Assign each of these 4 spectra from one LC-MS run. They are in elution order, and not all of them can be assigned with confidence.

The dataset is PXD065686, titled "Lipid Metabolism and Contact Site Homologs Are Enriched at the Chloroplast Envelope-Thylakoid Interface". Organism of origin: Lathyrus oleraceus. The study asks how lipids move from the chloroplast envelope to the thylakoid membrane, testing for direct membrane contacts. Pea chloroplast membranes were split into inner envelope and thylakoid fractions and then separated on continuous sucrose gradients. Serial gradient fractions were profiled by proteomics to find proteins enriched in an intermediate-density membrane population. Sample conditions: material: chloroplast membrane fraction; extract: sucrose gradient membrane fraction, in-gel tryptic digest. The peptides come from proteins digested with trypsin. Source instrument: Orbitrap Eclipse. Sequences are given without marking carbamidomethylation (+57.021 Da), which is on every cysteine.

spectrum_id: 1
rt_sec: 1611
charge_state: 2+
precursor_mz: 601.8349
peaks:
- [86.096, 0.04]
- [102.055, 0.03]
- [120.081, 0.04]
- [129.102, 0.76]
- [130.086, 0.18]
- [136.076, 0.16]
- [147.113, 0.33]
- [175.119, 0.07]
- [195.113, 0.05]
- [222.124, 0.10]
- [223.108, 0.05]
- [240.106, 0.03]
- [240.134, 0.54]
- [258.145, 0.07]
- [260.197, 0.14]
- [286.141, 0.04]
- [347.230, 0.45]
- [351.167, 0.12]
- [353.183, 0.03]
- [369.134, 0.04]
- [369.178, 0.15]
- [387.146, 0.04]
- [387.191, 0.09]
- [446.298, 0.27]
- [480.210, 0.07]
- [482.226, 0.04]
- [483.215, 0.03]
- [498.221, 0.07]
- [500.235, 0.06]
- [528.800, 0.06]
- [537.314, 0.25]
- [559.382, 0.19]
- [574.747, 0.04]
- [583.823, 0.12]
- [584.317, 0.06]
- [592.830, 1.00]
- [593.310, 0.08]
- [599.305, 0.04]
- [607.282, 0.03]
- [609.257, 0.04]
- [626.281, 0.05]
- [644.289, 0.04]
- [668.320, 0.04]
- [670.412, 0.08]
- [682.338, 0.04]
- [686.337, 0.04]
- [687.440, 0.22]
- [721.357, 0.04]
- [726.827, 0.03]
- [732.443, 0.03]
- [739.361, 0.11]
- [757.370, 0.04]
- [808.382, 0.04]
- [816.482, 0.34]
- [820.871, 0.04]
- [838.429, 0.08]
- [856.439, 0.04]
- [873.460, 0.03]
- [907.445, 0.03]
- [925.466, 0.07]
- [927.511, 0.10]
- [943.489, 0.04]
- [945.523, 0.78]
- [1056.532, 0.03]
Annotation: y1 = 147.113; y2 = 260.197; y3 = 347.230; y8 = 816.482; y9 = 945.523; b2 = 258.145; b3 = 387.191; b8 = 856.439; y1-H2O = 129.102; y1-NH3 = 130.086; y9-H2O = 927.511; b2-H2O = 240.134; b3-H2O = 369.178; b8-H2O = 838.429; b9-H2O = 925.466; p-H2O++ = 592.830; immonium L/I = 86.096; immonium E = 102.055
Match: KEEVAGEISIK (25%); else KEVEAGEISIK (25%)

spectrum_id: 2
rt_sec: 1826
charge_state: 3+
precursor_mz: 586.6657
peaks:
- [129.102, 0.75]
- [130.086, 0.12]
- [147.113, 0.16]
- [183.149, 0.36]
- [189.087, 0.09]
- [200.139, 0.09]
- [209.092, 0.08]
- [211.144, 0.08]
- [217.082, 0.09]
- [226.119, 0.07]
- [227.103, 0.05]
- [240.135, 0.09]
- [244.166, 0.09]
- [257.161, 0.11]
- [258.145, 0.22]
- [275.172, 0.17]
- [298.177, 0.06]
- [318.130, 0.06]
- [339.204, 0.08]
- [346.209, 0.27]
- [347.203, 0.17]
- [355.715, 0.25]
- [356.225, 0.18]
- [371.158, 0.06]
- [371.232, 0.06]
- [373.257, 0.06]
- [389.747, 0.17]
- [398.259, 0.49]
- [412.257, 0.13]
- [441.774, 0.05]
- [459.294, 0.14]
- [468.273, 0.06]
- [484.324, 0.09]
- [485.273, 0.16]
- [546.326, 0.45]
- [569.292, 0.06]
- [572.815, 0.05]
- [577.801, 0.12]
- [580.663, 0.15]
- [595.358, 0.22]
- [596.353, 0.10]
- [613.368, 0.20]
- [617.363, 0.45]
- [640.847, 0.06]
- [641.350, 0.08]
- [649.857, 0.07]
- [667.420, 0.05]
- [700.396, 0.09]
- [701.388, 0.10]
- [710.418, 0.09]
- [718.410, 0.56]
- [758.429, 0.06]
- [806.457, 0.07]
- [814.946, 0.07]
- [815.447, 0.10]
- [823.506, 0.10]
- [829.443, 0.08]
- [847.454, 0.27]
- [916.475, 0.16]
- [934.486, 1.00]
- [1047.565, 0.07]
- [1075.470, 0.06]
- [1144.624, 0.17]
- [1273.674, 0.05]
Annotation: none made
Match: no peptide assigned
A peptide near this m/z would explain some peaks: KNLKEPISETASLAQK (3+), giving y1 = 147.113; y2 = 275.172; y3 = 346.209; y4 = 459.294; b4 = 484.324; y5 = 546.326; b5 = 613.368; y6 = 617.363; b6 = 710.418; y7 = 718.410; b7 = 823.506; y8 = 847.454; y9 = 934.486; y10 = 1047.565; y11 = 1144.624

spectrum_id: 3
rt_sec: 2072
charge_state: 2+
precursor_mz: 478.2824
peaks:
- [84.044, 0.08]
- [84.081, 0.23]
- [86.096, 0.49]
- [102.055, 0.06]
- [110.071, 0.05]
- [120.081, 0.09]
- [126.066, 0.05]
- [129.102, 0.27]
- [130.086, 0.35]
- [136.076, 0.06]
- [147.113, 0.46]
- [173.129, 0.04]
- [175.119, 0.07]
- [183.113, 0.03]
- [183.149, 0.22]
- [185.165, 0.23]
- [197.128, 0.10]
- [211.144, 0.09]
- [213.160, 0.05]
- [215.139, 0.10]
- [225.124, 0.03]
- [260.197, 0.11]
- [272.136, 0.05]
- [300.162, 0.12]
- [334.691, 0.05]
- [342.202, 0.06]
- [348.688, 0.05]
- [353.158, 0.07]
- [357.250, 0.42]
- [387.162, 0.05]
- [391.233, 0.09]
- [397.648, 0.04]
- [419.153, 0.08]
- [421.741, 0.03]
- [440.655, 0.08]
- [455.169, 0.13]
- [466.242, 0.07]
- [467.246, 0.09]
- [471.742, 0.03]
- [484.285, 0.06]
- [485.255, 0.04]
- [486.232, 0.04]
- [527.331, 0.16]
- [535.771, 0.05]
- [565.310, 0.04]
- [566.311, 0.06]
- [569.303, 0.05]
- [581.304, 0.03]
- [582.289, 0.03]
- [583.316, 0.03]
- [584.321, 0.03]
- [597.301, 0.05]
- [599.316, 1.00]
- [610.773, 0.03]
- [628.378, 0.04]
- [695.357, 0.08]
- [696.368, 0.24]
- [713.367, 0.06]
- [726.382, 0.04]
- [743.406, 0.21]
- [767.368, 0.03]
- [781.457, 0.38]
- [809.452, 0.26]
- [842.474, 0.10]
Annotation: none made
Match: none found

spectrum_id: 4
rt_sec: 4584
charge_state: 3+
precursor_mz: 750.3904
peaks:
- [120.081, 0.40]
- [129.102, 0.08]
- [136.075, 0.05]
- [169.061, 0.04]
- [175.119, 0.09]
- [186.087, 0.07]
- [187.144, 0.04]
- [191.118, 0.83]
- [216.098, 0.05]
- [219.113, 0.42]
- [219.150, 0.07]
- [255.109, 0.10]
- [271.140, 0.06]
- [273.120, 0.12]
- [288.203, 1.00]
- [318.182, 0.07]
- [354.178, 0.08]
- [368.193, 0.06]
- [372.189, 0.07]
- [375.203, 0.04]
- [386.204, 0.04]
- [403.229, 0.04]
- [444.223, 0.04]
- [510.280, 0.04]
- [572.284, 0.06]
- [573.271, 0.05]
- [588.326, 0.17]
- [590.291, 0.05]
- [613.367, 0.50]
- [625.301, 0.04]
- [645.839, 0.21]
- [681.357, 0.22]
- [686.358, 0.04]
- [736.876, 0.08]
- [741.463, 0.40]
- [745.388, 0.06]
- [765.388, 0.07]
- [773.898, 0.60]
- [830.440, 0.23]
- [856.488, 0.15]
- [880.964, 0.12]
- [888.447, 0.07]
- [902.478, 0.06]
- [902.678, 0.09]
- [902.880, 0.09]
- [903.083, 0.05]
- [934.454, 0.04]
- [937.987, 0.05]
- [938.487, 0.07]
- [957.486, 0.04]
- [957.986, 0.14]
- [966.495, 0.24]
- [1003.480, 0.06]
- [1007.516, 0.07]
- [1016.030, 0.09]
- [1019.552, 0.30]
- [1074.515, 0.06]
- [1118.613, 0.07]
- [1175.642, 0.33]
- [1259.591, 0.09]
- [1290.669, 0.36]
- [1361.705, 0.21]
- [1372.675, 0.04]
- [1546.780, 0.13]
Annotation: none made
Match: not identified